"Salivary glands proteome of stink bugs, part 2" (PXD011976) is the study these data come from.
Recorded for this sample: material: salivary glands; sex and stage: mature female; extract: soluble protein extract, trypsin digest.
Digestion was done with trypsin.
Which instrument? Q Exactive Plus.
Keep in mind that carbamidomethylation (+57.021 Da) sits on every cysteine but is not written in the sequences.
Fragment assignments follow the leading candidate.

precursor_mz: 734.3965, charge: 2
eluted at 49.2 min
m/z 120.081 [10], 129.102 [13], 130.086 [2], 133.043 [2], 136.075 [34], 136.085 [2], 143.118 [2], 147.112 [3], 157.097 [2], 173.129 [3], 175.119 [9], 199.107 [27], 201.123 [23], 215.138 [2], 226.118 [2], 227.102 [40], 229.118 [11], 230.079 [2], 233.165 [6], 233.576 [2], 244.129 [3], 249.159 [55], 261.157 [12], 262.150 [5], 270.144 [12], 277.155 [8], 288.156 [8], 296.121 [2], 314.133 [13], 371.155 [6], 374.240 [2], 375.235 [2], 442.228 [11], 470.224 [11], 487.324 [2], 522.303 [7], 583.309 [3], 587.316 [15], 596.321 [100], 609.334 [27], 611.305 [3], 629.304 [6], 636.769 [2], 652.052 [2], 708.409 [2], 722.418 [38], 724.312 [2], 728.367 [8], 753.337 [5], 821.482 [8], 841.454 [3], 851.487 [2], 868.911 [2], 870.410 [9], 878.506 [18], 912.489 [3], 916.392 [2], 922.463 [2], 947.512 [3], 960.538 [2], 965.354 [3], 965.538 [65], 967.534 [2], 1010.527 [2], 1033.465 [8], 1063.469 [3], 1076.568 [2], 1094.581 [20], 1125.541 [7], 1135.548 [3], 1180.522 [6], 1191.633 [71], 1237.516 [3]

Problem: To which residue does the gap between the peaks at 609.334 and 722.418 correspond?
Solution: The gap amounts to 113.084; the matching residue is leucine or isoleucine (L/I) at residue mass 113.084.

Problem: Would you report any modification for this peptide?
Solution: No, there is none to report.

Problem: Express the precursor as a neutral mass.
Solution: Neutral mass = 2 × (m/z − 1.00728) = 1466.778 Da.

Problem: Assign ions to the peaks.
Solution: 175.119 y1 +R, 262.150 y2 +S, 375.235 y3 +I, 522.303 y4 +F, 609.334 y5 +S, 722.418 y6 +L, 821.482 y7 +V, 878.506 y8 +G, 965.538 y9 +S, 1094.581 y10 +E, 1191.633 y11 +P, 596.321 y11++, 277.155 b2 +YI, 1076.568 y10-H2O, 587.316 y11-H2O++, 249.159 a2, 129.102 internal GV-CO, 157.097 internal GV, 173.129 internal LS-CO, 199.107 internal PE-CO, 201.123 internal LS, 226.118 internal SGV-H2O, 227.102 internal PE, 233.165 internal FI-CO, 244.129 internal SGV, 261.157 internal FI, 296.121 internal PES-H2O, 314.133 internal PES, 371.155 internal PESG, 470.224 internal PESGV, 583.309 internal PESGVL, 120.081 imm F, 136.075 imm Y

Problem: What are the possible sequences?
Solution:
1. YIPESGVLSFISR, very strong, 99%
Probably co-isolated: DGSGNIDSSELNTALVSFGYR (3+, m/z 734.68): 629.304 y5, 728.367 y6, 841.454 y7, 912.489 y8